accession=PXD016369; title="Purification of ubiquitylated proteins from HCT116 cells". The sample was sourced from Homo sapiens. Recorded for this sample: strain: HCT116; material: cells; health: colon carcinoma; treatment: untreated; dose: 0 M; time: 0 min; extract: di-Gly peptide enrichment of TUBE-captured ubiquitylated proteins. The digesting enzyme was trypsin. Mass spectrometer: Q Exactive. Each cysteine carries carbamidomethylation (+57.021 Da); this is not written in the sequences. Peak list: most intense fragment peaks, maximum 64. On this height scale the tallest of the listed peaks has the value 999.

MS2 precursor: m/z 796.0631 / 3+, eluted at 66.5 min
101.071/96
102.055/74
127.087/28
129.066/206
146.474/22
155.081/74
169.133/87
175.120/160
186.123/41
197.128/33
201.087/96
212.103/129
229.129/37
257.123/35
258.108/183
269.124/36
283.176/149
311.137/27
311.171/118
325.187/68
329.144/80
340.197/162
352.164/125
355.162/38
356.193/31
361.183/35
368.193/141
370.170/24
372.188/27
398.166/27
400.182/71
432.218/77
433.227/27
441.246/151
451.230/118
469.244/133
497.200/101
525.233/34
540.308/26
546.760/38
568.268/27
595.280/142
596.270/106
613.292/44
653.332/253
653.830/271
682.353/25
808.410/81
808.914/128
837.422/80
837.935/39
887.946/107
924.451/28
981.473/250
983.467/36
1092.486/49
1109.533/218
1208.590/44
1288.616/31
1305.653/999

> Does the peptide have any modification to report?
Yes, modified as follows: a diglycine remnant of ubiquitin on K19.

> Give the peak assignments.
175.120  y1 +R
361.183  y3 +AD
432.218  y4 +A
595.280  y5 +Y
837.422  y6 +K[+114.0429]
924.451  y7 +S
981.473  y8 +G
1109.533  y9 +Q
1208.590  y10 +V
1305.653  y11 +P
653.332  y11^2
808.410  y15^2
129.066  b2 +GA
258.108  b3 +E
329.144  b4 +A
400.182  b5 +A
613.292  b7 +NV
546.760  y9-NH3^2
1288.616  y11-NH3
311.137  b4-H2O
497.200  b6-NH3
596.270  b7-NH3
887.946  b19-NH3^2
101.071  a2
372.188  a5
127.087  GP-CO internal
155.081  GP internal
169.133  VP-CO internal
197.128  VP internal
201.087  AE internal
212.103  GPG internal
257.123  AAN internal
269.124  GPGG internal
311.171  PGGV internal
325.187  PVQ internal
356.193  AANV internal
102.055  E immonium
653.830  y11^2 isotope
808.914  y15^2 isotope

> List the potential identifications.
GAEAANVTGPGGVPVQGSK[+114.0429]YAADR (secure, 99%)

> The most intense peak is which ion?
You are looking at y11 at m/z 1305.653, which corresponds to the last 11 residues (PVQGSKYAADR), charge 1+.

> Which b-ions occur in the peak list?
b2, b3, b4, b5 and b7.

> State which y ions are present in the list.
y1, y3, y4, y5, y6, y7, y8, y9, y10, y11 and y15.